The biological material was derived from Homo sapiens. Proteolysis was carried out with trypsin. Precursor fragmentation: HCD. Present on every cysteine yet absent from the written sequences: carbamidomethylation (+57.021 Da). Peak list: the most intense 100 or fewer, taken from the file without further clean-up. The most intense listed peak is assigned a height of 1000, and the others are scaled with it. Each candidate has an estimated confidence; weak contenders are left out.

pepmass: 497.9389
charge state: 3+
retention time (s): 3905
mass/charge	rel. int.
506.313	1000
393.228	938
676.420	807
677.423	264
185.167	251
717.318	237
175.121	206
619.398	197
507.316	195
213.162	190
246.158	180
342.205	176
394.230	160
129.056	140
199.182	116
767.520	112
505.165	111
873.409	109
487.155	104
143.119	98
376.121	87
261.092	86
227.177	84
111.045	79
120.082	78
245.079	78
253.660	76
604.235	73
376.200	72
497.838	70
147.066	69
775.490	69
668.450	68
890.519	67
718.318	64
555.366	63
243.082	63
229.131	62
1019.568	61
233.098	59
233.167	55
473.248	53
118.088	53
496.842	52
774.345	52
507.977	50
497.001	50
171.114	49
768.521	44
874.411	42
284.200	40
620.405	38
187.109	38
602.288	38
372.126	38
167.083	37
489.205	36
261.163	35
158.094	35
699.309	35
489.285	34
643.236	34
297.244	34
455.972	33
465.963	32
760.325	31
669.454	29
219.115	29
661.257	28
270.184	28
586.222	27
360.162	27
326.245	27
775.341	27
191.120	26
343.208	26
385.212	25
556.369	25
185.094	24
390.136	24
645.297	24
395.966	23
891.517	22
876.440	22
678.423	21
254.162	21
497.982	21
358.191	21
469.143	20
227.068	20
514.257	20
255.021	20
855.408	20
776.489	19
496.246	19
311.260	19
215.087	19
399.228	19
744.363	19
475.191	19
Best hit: IVEMEDVGLLFAR
Match confidence: 99%
Other contenders: none close
Backbone bonds with an ion: 11 of 12
Source protein: Neutral amino acid transporter B(0) (SLC1A5, Q15758)
Protein positions: 289-301
Organism: Homo sapiens
Neutral mass: 1490.795 Da
Order taken from the database: I1-V2
Annotation: 120.082: F immonium; 143.119: internal-GL-CO; 158.094: y(1)-NH3; 171.114: internal-GL; 175.121: y(1); 185.167: a(2); 191.120: internal-FA-CO; 199.182: internal-LL-CO; 213.162: b(2); 219.115: internal-FA; 227.068: internal-ED-H2O; 227.177: internal-LL; 229.131: y(2)-NH3; 233.098: internal-EM-CO; 233.167: internal-LF-CO; 243.082: internal-EM-H2O; 245.079: internal-ED; 246.158: y(2); 253.660: y(4)++; 254.162: y(4)++ isotope; 261.092: internal-EM; 261.163: internal-LF; 270.184: internal-VGL; 284.200: internal-GLL; 342.205: b(3); 343.208: b(3) isotope; 360.162: internal-VEM; 372.126: internal-EME-H2O; 376.121: internal-MED; 376.200: y(3)-NH3; 385.212: internal-DVGL; 390.136: internal-EME; 393.228: y(3); 394.230: y(3) isotope; 473.248: b(4); 475.191: internal-MEDV; 489.205: internal-VEME; 489.285: y(4)-NH3; 505.165: internal-EMED; 506.313: y(4); 507.316: y(4) isotope; 602.288: b(5); 619.398: y(5); 620.405: y(5) isotope; 676.420: y(6); 677.423: y(6) isotope; 678.423: y(6) 2nd isotope; 699.309: b(6)-H2O; 717.318: b(6); 718.318: b(6) isotope; 775.490: y(7); 776.489: y(7) isotope; 873.409: b(8); 874.411: b(8) isotope; 890.519: y(8); 891.517: y(8) isotope; 1019.568: y(9)